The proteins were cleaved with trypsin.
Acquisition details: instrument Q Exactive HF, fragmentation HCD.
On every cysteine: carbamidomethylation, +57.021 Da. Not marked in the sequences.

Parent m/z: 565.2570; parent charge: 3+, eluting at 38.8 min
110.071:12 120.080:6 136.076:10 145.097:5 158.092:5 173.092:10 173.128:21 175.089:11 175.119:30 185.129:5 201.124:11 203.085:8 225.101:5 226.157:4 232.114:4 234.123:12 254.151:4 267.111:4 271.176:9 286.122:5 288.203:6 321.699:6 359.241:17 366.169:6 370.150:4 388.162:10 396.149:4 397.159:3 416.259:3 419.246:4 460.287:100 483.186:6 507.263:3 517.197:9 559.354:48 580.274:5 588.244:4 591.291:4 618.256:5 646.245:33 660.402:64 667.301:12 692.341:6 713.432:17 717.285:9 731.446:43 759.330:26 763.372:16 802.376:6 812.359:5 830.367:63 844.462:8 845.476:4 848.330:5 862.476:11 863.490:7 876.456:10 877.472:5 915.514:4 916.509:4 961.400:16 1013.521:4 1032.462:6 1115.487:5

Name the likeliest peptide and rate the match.
NFCVCHLATGDMLR (0.99)

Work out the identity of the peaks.
imm H	110.071
imm F	120.080
y1-NH3	158.092
y1	175.119
a2	234.123
y2-NH3	271.176
y2	288.203
y3	419.246
y9++	507.263
y5	591.291
y6	692.341
y7	763.372
y8	876.456
y9	1013.521
Likely also present: YSHEEIAMATVTALR, 3+, precursor 564.62. Ions: y3 359.241, b3 388.162, y4 460.287, y5 559.354, b5 646.245, y6 660.402, y7 731.446, b6 759.330, b7 830.367, y8 862.476